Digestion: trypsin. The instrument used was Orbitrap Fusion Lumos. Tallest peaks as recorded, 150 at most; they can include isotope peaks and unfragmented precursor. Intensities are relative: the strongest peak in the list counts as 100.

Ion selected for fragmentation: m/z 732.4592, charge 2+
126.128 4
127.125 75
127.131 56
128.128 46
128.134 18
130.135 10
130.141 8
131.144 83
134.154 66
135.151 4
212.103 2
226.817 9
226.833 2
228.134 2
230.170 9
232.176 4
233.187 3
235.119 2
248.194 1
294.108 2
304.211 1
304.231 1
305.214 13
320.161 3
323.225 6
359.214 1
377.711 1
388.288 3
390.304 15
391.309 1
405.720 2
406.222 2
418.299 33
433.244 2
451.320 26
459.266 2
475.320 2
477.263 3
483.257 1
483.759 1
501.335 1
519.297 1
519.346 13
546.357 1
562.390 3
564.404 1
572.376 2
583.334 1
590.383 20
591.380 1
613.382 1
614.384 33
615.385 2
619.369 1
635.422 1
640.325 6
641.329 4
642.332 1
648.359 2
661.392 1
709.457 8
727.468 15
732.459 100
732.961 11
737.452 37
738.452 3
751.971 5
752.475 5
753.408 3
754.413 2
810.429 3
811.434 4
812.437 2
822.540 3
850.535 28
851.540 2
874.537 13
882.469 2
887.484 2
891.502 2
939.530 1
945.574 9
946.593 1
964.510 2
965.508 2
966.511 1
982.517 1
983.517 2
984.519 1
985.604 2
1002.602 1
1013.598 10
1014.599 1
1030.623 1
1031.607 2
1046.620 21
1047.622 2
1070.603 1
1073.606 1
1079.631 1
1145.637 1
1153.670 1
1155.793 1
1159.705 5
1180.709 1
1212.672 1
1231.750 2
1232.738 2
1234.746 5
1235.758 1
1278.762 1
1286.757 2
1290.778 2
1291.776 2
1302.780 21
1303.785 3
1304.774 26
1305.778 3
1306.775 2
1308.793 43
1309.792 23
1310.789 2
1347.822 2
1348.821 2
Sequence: (tmtpro)-ITAFIYK(tmtpro)
Posterior probability: 99%
Runners-up: -
PTMs: a TMTpro tag on the N-terminus and a TMTpro tag on K7
Chemical formula: C59[13C]14H116N10[15N]4O16
Explained intensity: 74%
Bonds covered: 6 of 6
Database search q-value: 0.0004
Neutral mass: 1462.904 Da
Order taken from the database: none
Fragment ions:
reporter: 126.128
reporter: 127.125
reporter: 127.131
reporter: 128.128
reporter: 128.134
reporter: 130.135
reporter: 130.141
reporter: 131.144
reporter: 134.154
reporter: 135.151
cleaved tag: 305.214
int TAF: 320.161
a1+: 390.304
a1+ iso1: 391.309
b1+: 418.299
int TAFI: 433.244
y1+: 451.320
b2-H2O+: 501.335
b2+: 519.346
a3+: 562.390
b3-H2O+: 572.376
b3+: 590.383
y2+: 614.384
y2+ iso1: 615.385
y3-H2O+: 709.457
y3+: 727.468
p++: 732.459
p++ iso1: 732.961
b4+: 737.452
b4+ iso1: 738.452
a5+: 822.540
b5+: 850.535
b5+ iso1: 851.540
y4+: 874.537
y5+: 945.574
a6+: 985.604
b6+: 1013.598
b6+ iso1: 1014.599
y6+: 1046.620
y6+ iso1: 1047.622